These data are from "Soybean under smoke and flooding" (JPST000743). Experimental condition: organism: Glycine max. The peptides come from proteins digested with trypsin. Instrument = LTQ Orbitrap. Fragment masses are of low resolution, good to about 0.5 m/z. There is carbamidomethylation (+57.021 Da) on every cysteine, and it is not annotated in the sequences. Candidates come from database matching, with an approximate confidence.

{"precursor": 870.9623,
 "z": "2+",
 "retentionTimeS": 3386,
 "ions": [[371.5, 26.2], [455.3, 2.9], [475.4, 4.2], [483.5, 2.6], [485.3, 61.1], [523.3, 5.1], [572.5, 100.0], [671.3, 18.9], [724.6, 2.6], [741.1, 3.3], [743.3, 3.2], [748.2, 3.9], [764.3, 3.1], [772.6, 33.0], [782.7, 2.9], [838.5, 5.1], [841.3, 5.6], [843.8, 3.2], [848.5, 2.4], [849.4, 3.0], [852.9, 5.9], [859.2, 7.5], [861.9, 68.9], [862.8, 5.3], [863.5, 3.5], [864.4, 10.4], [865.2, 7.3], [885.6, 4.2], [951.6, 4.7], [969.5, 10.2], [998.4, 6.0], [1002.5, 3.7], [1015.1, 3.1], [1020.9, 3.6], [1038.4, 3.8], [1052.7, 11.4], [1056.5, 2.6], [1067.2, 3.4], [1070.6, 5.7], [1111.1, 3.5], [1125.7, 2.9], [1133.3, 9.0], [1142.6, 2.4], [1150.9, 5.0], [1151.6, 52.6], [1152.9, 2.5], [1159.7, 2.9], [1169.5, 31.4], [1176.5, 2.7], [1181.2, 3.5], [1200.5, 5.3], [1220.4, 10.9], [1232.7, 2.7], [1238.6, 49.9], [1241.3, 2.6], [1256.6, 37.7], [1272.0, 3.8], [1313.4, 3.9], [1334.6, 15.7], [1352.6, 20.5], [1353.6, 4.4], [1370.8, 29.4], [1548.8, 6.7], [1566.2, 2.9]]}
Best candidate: YYTISDLLTVSNPVR [confident, 99%]
Modified residues: none
Calculated monoisotopic mass: 1739.9094 Da
Error: +0.4 ppm
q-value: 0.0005
Fragment annotation: y3 at 371.5, y4 at 485.3, b4-H2O at 523.3, y5 at 572.5, y6 at 671.3, b6 at 743.3, y7 at 772.6, b7-H2O at 838.5, parent-H2O++ at 861.9, y8 at 885.6, b8-H2O at 951.6, b8 at 969.5, b9-H2O at 1052.7, b9 at 1070.6, b10-H2O at 1151.6, b10 at 1169.5, b11-H2O at 1238.6, b11 at 1256.6, b12-H2O at 1352.6, b12 at 1370.8, b14-H2O at 1548.8